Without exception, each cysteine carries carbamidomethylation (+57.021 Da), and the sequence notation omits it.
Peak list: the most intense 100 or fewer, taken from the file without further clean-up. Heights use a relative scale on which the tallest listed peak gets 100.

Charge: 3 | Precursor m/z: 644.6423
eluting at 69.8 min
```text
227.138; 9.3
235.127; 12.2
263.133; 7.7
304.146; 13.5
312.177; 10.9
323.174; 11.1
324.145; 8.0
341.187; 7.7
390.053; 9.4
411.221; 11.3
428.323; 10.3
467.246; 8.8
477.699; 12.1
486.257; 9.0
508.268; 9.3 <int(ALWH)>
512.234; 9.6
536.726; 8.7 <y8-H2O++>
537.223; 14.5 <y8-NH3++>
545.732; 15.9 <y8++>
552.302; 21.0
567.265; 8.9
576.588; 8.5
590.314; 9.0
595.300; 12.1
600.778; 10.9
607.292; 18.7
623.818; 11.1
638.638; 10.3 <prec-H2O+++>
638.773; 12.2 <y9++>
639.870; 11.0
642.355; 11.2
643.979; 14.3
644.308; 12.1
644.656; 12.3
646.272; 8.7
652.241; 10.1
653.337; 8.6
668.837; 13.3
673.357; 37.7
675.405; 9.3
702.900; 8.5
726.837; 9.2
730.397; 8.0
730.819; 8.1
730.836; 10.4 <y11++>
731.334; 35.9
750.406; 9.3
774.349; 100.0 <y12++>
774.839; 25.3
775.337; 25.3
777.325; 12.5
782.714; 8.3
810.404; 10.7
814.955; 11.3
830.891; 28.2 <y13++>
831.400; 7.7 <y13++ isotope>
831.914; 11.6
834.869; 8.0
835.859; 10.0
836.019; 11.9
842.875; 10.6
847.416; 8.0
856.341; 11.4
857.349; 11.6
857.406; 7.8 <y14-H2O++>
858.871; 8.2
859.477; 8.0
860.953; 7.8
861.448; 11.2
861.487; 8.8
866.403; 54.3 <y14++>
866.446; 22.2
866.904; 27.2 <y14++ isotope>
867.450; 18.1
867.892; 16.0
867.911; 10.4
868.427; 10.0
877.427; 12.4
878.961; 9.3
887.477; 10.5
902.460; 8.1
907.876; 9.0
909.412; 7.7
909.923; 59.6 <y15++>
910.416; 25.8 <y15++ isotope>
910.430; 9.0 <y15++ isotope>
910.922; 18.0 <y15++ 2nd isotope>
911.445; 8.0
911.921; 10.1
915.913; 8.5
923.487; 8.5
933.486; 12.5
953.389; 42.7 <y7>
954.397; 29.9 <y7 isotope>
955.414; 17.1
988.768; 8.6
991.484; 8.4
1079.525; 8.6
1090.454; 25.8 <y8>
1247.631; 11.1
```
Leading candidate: ISALSALWHPDCFVCR
How sure: very high, 99%
Calculated mass: 1930.9182 Da
Precursor error: -6.8 ppm
Bond coverage: 8 of 15
Organism: Homo sapiens
Termini: one end was not made by the enzyme
Order not shown by the fragments: A6-L7, P10-R16

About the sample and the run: Origin (species): Homo sapiens. Digestion was done with trypsin. The instrument was autoflex.